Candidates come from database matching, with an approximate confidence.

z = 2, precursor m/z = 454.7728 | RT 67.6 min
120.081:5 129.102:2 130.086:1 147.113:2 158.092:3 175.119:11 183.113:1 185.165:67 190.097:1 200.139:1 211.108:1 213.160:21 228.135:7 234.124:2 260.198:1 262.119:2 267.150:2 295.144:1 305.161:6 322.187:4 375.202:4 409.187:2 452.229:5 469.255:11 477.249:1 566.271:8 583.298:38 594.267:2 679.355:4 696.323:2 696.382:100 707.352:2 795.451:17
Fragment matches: immonium F (120.081) | y1-NH3+ (158.092) | y1+ (175.119) | a2+ (185.165) | internal IN-CO (200.139) | b2+ (213.160) | internal IN (228.135) | internal NF-CO (234.124) | internal NF (262.119) | internal FF-CO (267.150) | internal FF (295.144) | y2-NH3+ (305.161) | y2+ (322.187) | internal INF (375.202) | internal NFF (409.187) | y3-NH3+ (452.229) | y3+ (469.255) | y4-NH3+ (566.271) | y4+ (583.298) | y5-NH3+ (679.355) | y5+ (696.382) | y6+ (795.451)
Proposed sequence: LVINFFR [0.99]
Modified residues: none
Chemical formula: C45H69N11O9
Calculated mass: 907.5280 Da
Mass error: +3.4 ppm
Matched intensity: 95%
Bond coverage: 6 of 6
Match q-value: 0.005
Observed mass: 907.531 Da
Residues the ladder does not order: none

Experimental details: The protease used was trypsin. Measured on Orbitrap Exploris 480 (HCD).